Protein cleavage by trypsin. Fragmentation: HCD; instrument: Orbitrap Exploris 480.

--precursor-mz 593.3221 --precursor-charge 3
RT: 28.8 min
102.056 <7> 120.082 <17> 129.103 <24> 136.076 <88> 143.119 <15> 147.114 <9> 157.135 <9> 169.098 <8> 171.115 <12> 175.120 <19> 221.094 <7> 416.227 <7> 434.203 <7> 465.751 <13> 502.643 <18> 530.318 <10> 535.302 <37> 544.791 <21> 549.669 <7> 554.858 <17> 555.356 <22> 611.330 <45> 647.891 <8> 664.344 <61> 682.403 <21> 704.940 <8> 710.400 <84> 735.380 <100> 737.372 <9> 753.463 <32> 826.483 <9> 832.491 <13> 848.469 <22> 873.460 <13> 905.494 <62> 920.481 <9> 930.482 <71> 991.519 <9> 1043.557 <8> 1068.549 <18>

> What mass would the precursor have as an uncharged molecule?
Take the m/z, subtract 1.00728, multiply what remains by 3, and you get 1776.944 Da.

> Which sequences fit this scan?
* ASGRPAAVYGLAENFVR, confident

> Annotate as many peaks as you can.
175.120 y(1), 535.302 y(4), 664.344 y(5), 735.380 y(6), 848.469 y(7), 905.494 y(8), 1068.549 y(9), 611.330 b(7), 710.400 b(8), 873.460 b(9), 930.482 b(10), 465.751 b(10)^2+, 1043.557 b(11), 416.227 y(7)-17^2+, 682.403 a(8), 143.119 int(AV-28), 169.098 int(PA), 171.115 int(AV), 221.094 int(YG), 102.056 imm(E), 120.082 imm(F), 136.076 imm(Y)